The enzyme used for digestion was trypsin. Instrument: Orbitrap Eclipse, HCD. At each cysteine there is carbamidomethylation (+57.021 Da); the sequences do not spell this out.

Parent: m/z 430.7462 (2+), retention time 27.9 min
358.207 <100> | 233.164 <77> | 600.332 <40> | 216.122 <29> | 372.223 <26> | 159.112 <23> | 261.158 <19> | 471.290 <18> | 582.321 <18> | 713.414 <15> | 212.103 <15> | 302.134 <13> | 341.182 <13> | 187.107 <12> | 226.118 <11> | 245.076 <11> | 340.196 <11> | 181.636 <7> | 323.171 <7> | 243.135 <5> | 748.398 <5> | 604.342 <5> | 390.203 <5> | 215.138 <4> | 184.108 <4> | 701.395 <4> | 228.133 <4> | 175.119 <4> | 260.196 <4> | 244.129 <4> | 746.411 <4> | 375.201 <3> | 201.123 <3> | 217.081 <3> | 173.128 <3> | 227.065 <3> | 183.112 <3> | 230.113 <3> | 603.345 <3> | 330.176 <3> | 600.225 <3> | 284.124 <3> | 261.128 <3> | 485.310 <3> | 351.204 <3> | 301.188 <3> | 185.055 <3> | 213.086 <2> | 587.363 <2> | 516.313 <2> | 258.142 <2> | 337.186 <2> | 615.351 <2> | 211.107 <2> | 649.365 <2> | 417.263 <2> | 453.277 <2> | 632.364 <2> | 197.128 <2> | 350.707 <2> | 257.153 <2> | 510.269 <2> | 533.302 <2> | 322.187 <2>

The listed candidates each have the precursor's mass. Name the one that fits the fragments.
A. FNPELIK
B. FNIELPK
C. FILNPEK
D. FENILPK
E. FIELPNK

The answer is E, FIELPNK.

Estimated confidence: firm
Fragment matches: y(3) at 358.207; y(4) at 471.290; y(6) at 713.414; b(2) at 261.158; b(3) at 390.203; b(5) at 600.332; y(2)-NH3 at 244.129; y(3)-H2O at 340.196; y(3)-NH3 at 341.182; y(4)-H2O at 453.277; b(5)-H2O at 582.321; a(2) at 233.164; int PN-CO at 184.108; int PN at 212.103